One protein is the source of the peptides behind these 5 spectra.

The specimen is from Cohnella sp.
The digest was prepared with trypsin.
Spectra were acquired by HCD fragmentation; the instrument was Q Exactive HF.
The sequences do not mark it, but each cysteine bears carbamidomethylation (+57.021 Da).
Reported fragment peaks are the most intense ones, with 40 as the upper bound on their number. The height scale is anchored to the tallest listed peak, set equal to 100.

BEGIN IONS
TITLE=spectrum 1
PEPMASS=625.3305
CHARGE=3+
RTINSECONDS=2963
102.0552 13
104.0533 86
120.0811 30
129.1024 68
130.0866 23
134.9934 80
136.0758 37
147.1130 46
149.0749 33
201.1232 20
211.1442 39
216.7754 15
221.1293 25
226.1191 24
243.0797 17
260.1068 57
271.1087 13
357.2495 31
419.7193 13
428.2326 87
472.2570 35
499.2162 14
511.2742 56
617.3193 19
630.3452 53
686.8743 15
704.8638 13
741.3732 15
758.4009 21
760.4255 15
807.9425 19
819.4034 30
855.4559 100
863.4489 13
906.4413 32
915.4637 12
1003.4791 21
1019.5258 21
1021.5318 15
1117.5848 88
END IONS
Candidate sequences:
  MQLEKFELPQSGEPIK: 0.99
Annotation: 147.1130: y1 +K | 357.2495: y3 +PI | 630.3452: y6 +SGE | 758.4009: y7 +Q | 855.4559: y8 +P | 428.2326: y8^2 | 686.8743: y12^2 | 807.9425: y14^2 +LE | 260.1068: b2 +MQ | 906.4413: b7 | 1019.5258: b8 +L | 129.1024: y1-H2O | 130.0866: y1-NH3 | 741.3732: y7-NH3 | 419.7193: y8-NH3^2 | 863.4489: y15-NH3^2 | 243.0797: b2-NH3 | 211.1442: LP internal | 226.1191: PQ internal | 499.2162: PQSGE internal | 102.0552: immonium E | 104.0533: immonium M | 120.0811: immonium F

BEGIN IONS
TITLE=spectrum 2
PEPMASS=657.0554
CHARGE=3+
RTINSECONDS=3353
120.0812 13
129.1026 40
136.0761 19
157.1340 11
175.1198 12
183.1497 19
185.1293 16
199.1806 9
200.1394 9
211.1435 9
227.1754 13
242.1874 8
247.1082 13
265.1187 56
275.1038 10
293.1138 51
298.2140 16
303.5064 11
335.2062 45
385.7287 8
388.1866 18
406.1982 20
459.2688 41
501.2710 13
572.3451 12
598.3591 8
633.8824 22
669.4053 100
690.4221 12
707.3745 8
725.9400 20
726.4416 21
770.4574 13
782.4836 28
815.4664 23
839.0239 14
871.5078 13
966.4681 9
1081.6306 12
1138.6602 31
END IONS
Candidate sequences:
  EYIIAIKGPLTTPIGGGIR: 0.99
Annotation: 175.1198: y1 +R | 459.2688: y5 | 572.3451: y6 +I | 669.4053: y7 +P | 335.2062: y7^2 | 770.4574: y8 +T | 385.7287: y8^2 | 871.5078: y9 +T | 1081.6306: y11 +PL | 1138.6602: y12 +G | 633.8824: y13^2 +K | 690.4221: y14^2 +I | 725.9400: y15^2 +A | 782.4836: y16^2 +I | 839.0239: y17^2 +I | 293.1138: b2 +EY | 406.1982: b3 +I | 275.1038: b2-H2O | 388.1866: b3-H2O | 501.2710: b4-H2O | 265.1187: a2 | 157.1340: IA-CO internal | 183.1497: PL-CO internal | 185.1293: IA internal | 199.1806: II-CO internal | 211.1435: PL internal | 227.1754: II internal | 242.1874: IK internal | 298.2140: IIA internal | 136.0761: immonium Y | 726.4416: y15^2 iso1

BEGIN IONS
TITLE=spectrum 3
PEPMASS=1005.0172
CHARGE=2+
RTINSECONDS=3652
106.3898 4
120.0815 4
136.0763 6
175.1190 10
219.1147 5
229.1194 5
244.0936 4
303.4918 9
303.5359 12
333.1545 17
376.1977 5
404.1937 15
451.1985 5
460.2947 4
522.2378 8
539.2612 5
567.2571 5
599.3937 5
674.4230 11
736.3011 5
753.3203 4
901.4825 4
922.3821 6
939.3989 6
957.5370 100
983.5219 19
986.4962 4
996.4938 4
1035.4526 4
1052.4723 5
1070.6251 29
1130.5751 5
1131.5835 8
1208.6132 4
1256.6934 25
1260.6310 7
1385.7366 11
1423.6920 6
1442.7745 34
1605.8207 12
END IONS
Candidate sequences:
  AFNAYGEWLPADTLTAIR: 0.99
Annotation: 175.1190: y1 +R | 460.2947: y4 +TAI | 674.4230: y6 +TL | 957.5370: y9 +PAD | 1070.6251: y10 +L | 1256.6934: y11 +W | 1385.7366: y12 +E | 1442.7745: y13 +G | 1605.8207: y14 +Y | 219.1147: b2 +AF | 333.1545: b3 +N | 404.1937: b4 +A | 567.2571: b5 +Y | 753.3203: b7 +GE | 939.3989: b8 +W | 1052.4723: b9 +L | 736.3011: b7-NH3 | 922.3821: b8-NH3 | 1035.4526: b9-NH3 | 376.1977: a4 | 539.2612: a5 | 996.4938: parent-NH3^2 | 120.0815: immonium F | 136.0763: immonium Y

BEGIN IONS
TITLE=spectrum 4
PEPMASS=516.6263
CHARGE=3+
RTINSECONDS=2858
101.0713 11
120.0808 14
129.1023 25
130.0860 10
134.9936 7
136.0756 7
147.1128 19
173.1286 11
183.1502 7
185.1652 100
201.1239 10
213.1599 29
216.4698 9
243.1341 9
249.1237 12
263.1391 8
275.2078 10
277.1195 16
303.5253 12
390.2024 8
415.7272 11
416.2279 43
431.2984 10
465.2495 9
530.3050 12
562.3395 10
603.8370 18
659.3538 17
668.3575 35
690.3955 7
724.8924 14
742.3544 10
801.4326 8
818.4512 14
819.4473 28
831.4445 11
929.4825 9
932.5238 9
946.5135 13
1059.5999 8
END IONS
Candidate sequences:
  VIEFLQQQMGVKK: 0.99
Annotation: 147.1128: y1 +K | 275.2078: y2 +K | 431.2984: y4 +GV | 562.3395: y5 +M | 690.3955: y6 +Q | 818.4512: y7 +Q | 946.5135: y8 +Q | 1059.5999: y9 +L | 530.3050: y9^2 | 603.8370: y10^2 +F | 668.3575: y11^2 +E | 213.1599: b2 +VI | 129.1023: y1-H2O | 130.0860: y1-NH3 | 801.4326: y7-NH3 | 929.4825: y8-NH3 | 465.2495: y8-NH3^2 | 659.3538: y11-H2O^2 | 185.1652: a2 | 243.1341: IE internal | 249.1237: EF-CO internal | 277.1195: EF internal | 390.2024: IEF internal | 101.0713: immonium Q | 120.0808: immonium F

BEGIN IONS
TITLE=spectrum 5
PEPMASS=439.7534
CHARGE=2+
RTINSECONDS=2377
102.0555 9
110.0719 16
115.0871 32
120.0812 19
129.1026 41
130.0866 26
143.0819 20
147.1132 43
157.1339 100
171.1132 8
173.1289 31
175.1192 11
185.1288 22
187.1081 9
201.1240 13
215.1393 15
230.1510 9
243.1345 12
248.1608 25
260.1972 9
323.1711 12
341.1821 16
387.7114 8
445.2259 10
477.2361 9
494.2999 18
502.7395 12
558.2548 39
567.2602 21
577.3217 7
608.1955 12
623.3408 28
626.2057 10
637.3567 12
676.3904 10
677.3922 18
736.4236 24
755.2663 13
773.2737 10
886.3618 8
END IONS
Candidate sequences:
  AAIEYAIK: 0.99
Annotation: 147.1132: y1 +K | 260.1972: y2 +I | 494.2999: y4 +YA | 623.3408: y5 +E | 736.4236: y6 +I | 143.0819: b2 +AA | 129.1026: y1-H2O | 130.0866: y1-NH3 | 115.0871: a2 | 477.2361: AIEY internal | 102.0555: immonium E

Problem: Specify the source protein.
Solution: Isocitrate dehydrogenase [NADP] (icd, A0ABT6TD27, Cohnella hashimotonis).

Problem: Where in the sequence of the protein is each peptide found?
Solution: MQLEKFELPQSGEPIK (1-16), AFNAYGEWLPADTLTAIR (76-93), EYIIAIKGPLTTPIGGGIR (94-112), VIEFLQQQMGVKK (175-187), AAIEYAIK (212-219).

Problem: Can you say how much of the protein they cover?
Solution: They cover 17% of the protein, 74 of its 431 residues.